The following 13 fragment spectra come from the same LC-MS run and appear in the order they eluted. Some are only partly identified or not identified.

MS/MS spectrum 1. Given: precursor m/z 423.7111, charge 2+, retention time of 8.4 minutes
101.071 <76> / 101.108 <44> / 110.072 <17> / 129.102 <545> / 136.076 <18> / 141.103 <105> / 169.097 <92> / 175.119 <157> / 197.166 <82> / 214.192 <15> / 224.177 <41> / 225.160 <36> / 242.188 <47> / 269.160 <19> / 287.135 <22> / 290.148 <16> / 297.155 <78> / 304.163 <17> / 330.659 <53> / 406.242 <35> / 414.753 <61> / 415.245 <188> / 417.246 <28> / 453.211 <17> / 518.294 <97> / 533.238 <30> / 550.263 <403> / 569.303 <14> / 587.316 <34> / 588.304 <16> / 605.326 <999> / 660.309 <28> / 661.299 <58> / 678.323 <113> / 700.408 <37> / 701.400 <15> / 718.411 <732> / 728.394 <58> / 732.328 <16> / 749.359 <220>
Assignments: 175.12 -> y(1), 290.15 -> y(2), 453.21 -> y(3), 550.26 -> y(4), 678.32 -> y(5), 749.36 -> y(6), 169.10 -> b(2), 297.16 -> b(3), 533.24 -> y(4)-NH3, 660.31 -> y(5)-H2O, 661.30 -> y(5)-NH3, 330.66 -> y(5)-H2O 2+, 732.33 -> y(6)-NH3, 141.10 -> a(2), 269.16 -> a(3), 101.07 -> immonium Q, 136.08 -> immonium Y
Possible identities:
1. PAQPYDR, 0.99
Source protein: Methyl-coenzyme M reductase subunit gamma (mcrG, Q6LWZ6) | Measured neutral mass: 845.408 Da | Cleavage: one end was not made by the enzyme

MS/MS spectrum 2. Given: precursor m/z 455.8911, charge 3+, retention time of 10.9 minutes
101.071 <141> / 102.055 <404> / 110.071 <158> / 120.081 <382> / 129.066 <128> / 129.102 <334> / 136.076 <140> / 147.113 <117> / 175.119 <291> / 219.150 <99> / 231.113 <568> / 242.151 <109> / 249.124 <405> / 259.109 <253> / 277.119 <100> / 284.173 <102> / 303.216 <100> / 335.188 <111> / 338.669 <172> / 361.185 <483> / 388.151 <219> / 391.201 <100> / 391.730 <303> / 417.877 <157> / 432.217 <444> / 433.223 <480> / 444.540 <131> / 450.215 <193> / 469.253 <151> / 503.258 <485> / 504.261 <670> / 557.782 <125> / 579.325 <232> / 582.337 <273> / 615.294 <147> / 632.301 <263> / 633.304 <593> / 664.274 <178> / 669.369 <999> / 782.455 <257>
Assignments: no ion series assigned
Possible identities: unassigned
Measured neutral mass: 1364.651 Da

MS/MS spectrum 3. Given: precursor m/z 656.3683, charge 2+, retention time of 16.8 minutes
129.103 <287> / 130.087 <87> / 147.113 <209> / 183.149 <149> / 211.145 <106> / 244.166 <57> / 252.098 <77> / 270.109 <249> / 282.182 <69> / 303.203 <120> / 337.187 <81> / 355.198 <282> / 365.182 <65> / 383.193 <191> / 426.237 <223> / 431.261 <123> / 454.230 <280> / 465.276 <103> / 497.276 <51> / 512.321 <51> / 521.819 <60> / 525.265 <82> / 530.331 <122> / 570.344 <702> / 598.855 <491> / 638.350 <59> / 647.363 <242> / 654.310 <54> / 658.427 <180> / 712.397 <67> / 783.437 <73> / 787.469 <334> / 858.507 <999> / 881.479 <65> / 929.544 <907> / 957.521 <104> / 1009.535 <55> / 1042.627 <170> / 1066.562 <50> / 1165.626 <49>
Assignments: 147.11 -> y(1), 303.20 -> y(3), 431.26 -> y(4), 530.33 -> y(5), 658.43 -> y(6), 787.47 -> y(7), 858.51 -> y(8), 929.54 -> y(9), 465.28 -> y(9) 2+, 1042.63 -> y(10), 521.82 -> y(10) 2+, 570.34 -> y(11) 2+, 598.86 -> y(12) 2+, 270.11 -> b(3), 383.19 -> b(4), 454.23 -> b(5), 525.27 -> b(6), 654.31 -> b(7), 881.48 -> b(9), 1009.54 -> b(10), 1066.56 -> b(11), 1165.63 -> b(12), 129.10 -> y(1)-H2O, 130.09 -> y(1)-NH3, 252.10 -> b(3)-H2O, 365.18 -> b(4)-H2O, 355.20 -> a(4), 426.24 -> a(5), 497.28 -> a(6), 647.36 -> precursor-H2O 2+, 183.15 -> internal-PL-CO, 211.15 -> internal-PL, 282.18 -> internal-PLA
Possible identities:
1. N[+0.9840]GPLAAEKVQGVK, 0.99
Source protein: Elongation factor 2 (fusA, Q6LXI2) | Measured neutral mass: 1310.722 Da

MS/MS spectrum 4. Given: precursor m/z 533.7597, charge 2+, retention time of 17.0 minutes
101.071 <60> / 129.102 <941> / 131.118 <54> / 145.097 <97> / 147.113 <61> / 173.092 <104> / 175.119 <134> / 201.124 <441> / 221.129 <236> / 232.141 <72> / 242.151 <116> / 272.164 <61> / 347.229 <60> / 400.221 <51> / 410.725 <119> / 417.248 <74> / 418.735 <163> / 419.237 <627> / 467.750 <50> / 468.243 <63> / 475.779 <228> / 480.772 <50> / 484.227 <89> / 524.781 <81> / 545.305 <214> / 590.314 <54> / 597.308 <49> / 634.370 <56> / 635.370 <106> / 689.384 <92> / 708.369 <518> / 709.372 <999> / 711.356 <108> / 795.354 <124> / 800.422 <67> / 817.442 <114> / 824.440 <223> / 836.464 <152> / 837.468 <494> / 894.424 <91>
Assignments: 147.11 -> y(1), 795.35 -> y(6), 894.42 -> y(7), 173.09 -> b(2), 272.16 -> b(3), 129.10 -> y(1)-H2O, 145.10 -> a(2)
Possible identities:
1. TAVTDW[+15.9949]ETK, 0.35
Measured neutral mass: 1065.505 Da

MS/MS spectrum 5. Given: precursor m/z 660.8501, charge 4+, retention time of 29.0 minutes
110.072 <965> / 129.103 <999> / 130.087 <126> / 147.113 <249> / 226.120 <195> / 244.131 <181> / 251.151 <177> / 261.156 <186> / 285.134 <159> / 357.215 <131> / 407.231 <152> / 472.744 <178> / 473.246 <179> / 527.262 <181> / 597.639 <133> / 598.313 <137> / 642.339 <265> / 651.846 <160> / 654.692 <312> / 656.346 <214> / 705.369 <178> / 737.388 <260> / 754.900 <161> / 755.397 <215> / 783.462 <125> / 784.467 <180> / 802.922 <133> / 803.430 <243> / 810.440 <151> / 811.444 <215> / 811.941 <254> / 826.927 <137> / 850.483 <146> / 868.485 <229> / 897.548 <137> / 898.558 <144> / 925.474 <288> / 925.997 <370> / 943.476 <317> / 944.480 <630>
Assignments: 147.11 -> y(1), 407.23 -> y(3), 810.44 -> y(7), 925.47 -> y(8), 826.93 -> y(14) 2+, 285.13 -> b(2), 527.26 -> b(4), 737.39 -> b(6), 850.48 -> b(7), 129.10 -> y(1)-H2O, 130.09 -> y(1)-NH3, 943.48 -> y(16)-NH3 2+, 656.35 -> precursor-NH3 4+, 357.22 -> internal-VEK, 110.07 -> immonium H, 811.44 -> y(7) 13C
Possible identities:
1. HFELPIIHEEVEKIDTSSKPYK isolated at M+1, 0.90
Source protein: Thioredoxin reductase (trxB, Q6LYN1) | Measured neutral mass: 2639.371 Da (M+1 peak)

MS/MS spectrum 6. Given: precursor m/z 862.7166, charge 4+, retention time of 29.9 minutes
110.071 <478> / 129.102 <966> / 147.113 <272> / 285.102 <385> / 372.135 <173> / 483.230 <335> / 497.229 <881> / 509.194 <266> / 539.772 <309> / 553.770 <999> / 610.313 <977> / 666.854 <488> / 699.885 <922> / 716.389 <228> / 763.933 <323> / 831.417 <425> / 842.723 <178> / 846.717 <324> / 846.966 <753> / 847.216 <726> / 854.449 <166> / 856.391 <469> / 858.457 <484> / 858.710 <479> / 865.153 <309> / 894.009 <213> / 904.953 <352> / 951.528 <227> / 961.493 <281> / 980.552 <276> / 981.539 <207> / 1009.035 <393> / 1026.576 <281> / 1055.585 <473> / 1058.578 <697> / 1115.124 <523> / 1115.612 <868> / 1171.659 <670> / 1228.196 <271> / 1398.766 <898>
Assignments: 147.11 -> y(1), 1398.77 -> y(13), 699.89 -> y(13) 2+, 763.93 -> y(14) 2+, 894.01 -> y(16) 2+, 951.53 -> y(17) 2+, 1009.04 -> y(18) 2+, 1058.58 -> y(19) 2+, 1171.66 -> y(21) 2+, 1228.20 -> y(22) 2+, 980.55 -> y(26) 3+, 285.10 -> b(2), 372.14 -> b(3), 509.19 -> b(4), 856.39 -> b(7), 497.23 -> b(8) 2+, 553.77 -> b(9) 2+, 610.31 -> b(10) 2+, 666.85 -> b(11) 2+, 716.39 -> b(12) 2+, 831.42 -> b(14) 2+, 904.95 -> b(15) 2+, 961.49 -> b(16) 2+, 129.10 -> y(1)-H2O, 846.72 -> precursor-CH4SO 4+, 858.46 -> precursor-NH3 4+, 110.07 -> immonium H, 846.97 -> precursor-CH4SO 4+ 13C, 847.22 -> precursor-CH4SO 4+ 13C2, 858.71 -> precursor-NH3 4+ 13C
Possible identities:
1. M[+15.9949]HSHPLHHLLIVDDFLKPEEAGTLRVDAIK, 0.70
2. M[+15.9949]HSHPLHHLLIVDDFLKPEEAGTLRVEGIK, 0.10
3. MH[+15.9949]SHPLHHLLIVDDFLKPEEAGTLRVEGIK, 0.05
Measured neutral mass: 3446.837 Da

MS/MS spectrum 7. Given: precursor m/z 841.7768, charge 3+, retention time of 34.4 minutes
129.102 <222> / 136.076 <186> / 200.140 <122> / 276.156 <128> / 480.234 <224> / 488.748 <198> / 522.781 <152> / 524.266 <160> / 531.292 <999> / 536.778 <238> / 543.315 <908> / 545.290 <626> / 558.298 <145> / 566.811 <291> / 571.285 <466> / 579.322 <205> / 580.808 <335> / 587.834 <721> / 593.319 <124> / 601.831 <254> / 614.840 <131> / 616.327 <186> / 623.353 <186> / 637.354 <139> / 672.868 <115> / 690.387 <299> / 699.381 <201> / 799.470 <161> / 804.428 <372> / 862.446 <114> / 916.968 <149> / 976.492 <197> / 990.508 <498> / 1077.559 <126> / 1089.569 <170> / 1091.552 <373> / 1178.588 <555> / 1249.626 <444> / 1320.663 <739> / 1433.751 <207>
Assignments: 276.16 -> y(2), 543.32 -> y(5), 690.39 -> y(6), 804.43 -> y(7), 990.51 -> y(8), 1091.55 -> y(9), 1178.59 -> y(10), 1249.63 -> y(11), 1320.66 -> y(12), 1433.75 -> y(13), 571.29 -> b(5), 699.38 -> b(6), 862.45 -> b(7), 976.49 -> b(8), 488.75 -> b(8) 2+, 1089.57 -> b(9), 545.29 -> b(9) 2+, 601.83 -> b(10) 2+, 637.35 -> b(11) 2+, 672.87 -> b(12) 2+, 916.97 -> b(16) 2+, 129.10 -> y(1)-H2O, 480.23 -> b(8)-NH3 2+, 536.78 -> b(9)-NH3 2+, 593.32 -> b(10)-NH3 2+, 136.08 -> immonium Y
Possible identities:
1. DGRIEKYNIIAASTWNFPAVEK isolated at M+1, 0.99
Source protein: Coenzyme F420 hydrogenase subunit alpha (fruA, Q6LXG9) | Measured neutral mass: 2522.309 Da (M+1 peak)

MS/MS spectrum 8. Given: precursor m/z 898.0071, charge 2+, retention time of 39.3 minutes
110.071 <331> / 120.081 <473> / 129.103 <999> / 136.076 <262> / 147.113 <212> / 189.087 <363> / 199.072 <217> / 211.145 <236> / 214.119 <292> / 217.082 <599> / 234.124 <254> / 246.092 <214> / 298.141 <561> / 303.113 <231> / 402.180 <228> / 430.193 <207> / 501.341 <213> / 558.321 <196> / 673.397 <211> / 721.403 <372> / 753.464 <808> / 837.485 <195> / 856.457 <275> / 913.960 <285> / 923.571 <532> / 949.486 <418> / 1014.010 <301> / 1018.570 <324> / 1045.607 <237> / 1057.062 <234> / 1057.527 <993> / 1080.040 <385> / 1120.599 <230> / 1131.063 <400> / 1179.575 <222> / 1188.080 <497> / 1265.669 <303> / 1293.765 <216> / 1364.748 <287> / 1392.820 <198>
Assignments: 753.46 -> y(7), 923.57 -> y(9), 1293.77 -> y(12), 1392.82 -> y(13), 246.09 -> b(2), 303.11 -> b(3), 402.18 -> b(4), 1120.60 -> b(11)-H2O
Possible identities:
1. NMGVVEQIGIPAPLLSR isolated at M+1, 0.90
Source protein: MCM family related protein (MMP1024, Q6LYG7) | Measured neutral mass: 1794.000 Da (M+1 peak)

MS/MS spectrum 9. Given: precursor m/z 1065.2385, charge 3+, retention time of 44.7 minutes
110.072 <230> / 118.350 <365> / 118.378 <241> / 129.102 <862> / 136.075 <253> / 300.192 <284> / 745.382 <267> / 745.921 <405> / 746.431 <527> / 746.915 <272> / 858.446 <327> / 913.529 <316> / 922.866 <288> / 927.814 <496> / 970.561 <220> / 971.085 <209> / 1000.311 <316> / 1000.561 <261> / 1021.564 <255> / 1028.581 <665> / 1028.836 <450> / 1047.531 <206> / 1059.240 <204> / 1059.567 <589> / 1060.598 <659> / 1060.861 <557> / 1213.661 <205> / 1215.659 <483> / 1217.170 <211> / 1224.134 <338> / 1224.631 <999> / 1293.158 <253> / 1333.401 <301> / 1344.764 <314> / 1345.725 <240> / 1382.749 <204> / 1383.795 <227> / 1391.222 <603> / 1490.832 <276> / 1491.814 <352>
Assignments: 858.45 -> y(8), 1215.66 -> y(11), 1491.81 -> y(13), 1224.13 -> y(22) 2+, 300.19 -> b(3), 1344.76 -> b(13), 1059.24 -> precursor-NH3 3+, 110.07 -> immonium H, 136.08 -> immonium Y, 1059.57 -> precursor-NH3 3+ 13C, 1224.63 -> y(22) 2+ 13C
Possible identities:
1. VLSLPVHPSVSLDDIEYITQKIENRGGVN isolated at M+1, 0.55
Measured neutral mass: 3192.694 Da (M+1 peak)

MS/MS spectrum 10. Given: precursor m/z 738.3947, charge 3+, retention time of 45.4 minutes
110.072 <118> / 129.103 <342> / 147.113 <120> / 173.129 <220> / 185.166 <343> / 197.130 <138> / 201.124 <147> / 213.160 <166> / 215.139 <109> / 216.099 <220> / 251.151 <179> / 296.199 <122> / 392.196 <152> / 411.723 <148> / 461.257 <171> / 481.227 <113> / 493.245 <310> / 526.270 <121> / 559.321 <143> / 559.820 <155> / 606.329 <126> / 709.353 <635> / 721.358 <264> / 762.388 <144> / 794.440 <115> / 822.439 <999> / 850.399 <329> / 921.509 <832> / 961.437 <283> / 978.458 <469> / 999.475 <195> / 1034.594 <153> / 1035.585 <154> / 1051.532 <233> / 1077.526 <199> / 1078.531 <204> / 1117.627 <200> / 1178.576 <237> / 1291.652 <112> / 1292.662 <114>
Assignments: 147.11 -> y(1), 392.20 -> y(3), 493.25 -> y(4), 606.33 -> y(5), 721.36 -> y(6), 850.40 -> y(7), 978.46 -> y(8), 1077.53 -> y(9), 1178.58 -> y(10), 1291.65 -> y(11), 251.15 -> b(2), 709.35 -> b(6), 822.44 -> b(7), 411.72 -> b(7) 2+, 921.51 -> b(8), 461.26 -> b(8) 2+, 1034.59 -> b(9), 129.10 -> y(1)-H2O, 961.44 -> y(8)-NH3, 1117.63 -> b(10)-H2O, 559.32 -> b(10)-H2O 2+, 794.44 -> a(7), 173.13 -> internal-TV-CO, 185.17 -> internal-LV-CO, 197.13 -> internal-LT-H2O, 201.12 -> internal-TV, 213.16 -> internal-LV, 215.14 -> internal-LT, 216.10 -> internal-TN, 110.07 -> immonium H, 559.82 -> b(10)-H2O 2+ 13C, 1078.53 -> y(9) 13C, 1292.66 -> y(11) 13C
Possible identities:
1. HLIETDLVLTVQEDITNMK isolated at M+1, 0.99
Source protein: Small ribosomal subunit protein uS13 (rps13, Q6LXN1) | Measured neutral mass: 2212.162 Da (M+1 peak)

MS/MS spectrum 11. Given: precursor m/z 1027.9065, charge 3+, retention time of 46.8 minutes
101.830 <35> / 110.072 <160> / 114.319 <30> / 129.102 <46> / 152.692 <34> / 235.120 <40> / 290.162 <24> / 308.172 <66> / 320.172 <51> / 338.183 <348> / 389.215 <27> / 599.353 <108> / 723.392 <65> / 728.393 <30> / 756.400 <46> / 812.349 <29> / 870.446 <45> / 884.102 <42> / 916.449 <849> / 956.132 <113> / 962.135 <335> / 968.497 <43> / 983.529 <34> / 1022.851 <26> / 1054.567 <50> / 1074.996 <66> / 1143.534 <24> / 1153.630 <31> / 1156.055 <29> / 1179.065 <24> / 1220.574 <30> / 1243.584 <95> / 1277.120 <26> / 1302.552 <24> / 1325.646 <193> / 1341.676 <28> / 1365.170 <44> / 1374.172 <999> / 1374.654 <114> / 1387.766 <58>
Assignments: 756.40 -> y(7), 870.45 -> y(8), 983.53 -> y(9), 1054.57 -> y(10), 1153.63 -> y(11), 308.17 -> b(3), 290.16 -> b(3)-H2O, 110.07 -> immonium H
Possible identities:
1. GLHPSGLQDILVNNVKELVALNPEVQGAR isolated at M+1, 0.45
2. GLHPSGLQDILVNN[+0.9840]VKELVALNPEVQGAR, 0.05
3. GLHPSGLQDILVN[+0.9840]NVKELVALNPEVQGAR, 0.05
Measured neutral mass: 3080.698 Da (M+1 peak)

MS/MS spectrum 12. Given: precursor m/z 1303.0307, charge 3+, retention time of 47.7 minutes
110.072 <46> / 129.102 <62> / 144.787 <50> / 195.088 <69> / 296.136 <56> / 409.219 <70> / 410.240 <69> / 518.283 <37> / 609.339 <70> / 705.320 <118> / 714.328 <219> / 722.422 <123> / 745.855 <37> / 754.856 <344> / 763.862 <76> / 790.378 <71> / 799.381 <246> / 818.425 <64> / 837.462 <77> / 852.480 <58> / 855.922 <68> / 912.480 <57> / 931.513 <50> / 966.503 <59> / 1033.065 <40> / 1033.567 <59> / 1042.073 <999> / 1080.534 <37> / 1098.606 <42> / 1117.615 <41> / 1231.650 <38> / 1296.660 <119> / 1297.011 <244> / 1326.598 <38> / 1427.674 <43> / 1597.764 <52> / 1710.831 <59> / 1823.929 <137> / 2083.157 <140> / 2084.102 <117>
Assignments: 518.28 -> y(4), 818.43 -> y(7), 931.51 -> y(8), 1117.62 -> y(10), 1231.65 -> y(11), 2083.16 -> y(19), 1042.07 -> y(19) 2+, 1098.61 -> y(20) 2+, 195.09 -> b(2), 296.14 -> b(3), 409.22 -> b(4), 609.34 -> b(6), 722.42 -> b(7), 837.46 -> b(8), 966.50 -> b(9), 1080.53 -> b(10), 1326.60 -> b(12), 1427.67 -> b(13), 714.33 -> b(13) 2+, 763.86 -> b(14) 2+, 1597.76 -> b(15), 799.38 -> b(15) 2+, 1710.83 -> b(16), 855.92 -> b(16) 2+, 1823.93 -> b(17), 912.48 -> b(17) 2+, 129.10 -> y(1)-H2O, 1033.07 -> y(19)-H2O 2+, 1033.57 -> y(19)-NH3 2+, 705.32 -> b(13)-H2O 2+, 754.86 -> b(14)-H2O 2+, 790.38 -> b(15)-H2O 2+, 1297.01 -> precursor-NH3 3+, 410.24 -> internal-PPSK, 110.07 -> immonium H
Possible identities:
1. HGTISLIDENMDTVALIPPSKSELLNSVLSNVEEIK isolated at M+1, 0.99
Source protein: Glutamine--fructose-6-phosphate aminotransferase [isomerizing] (glmS, Q6LWM9) | Measured neutral mass: 3906.070 Da (M+1 peak)

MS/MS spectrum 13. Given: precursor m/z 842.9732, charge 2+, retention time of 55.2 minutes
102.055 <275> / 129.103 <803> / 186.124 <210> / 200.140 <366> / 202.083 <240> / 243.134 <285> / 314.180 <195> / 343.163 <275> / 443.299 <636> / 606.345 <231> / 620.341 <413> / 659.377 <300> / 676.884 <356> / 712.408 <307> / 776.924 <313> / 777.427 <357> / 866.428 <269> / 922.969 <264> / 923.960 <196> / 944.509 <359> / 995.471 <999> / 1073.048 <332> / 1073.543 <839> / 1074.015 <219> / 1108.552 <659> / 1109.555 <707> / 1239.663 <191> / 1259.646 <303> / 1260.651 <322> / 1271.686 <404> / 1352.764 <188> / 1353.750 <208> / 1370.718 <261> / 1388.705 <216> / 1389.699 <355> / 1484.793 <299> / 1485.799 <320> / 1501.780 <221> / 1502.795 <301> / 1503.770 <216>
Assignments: 1271.69 -> y(11), 1484.79 -> y(13), 200.14 -> b(2), 314.18 -> b(3), 1239.66 -> b(11), 620.34 -> b(11) 2+, 1352.76 -> b(12), 676.88 -> b(12) 2+, 712.41 -> b(13) 2+, 776.92 -> b(14) 2+, 243.13 -> y(2)-H2O, 1353.75 -> y(12)-NH3, 1109.56 -> b(10)-NH3, 343.16 -> internal-NVE, 102.06 -> immonium E, 777.43 -> b(14) 2+ 13C, 1485.80 -> y(13) 13C
Possible identities:
1. AKNVEDAIRELIAEI isolated at M+1, 0.99
Source protein: Triosephosphate isomerase (tpiA, Q6LZE2) | Measured neutral mass: 1683.932 Da (M+1 peak)

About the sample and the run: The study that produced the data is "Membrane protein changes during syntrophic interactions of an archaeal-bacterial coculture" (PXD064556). Organisms in this study: Nitratidesulfovibrio vulgaris str. Hildenborough and Methanococcus maripaludis S2. Sample conditions: treatment: monoculture; material: whole cells; medium: CCMA medium, anaerobic, 37 °C; time: stationary phase. Digest: trypsin. The fragmentation method was HCD, and the measurements were made on Orbitrap Exploris 480.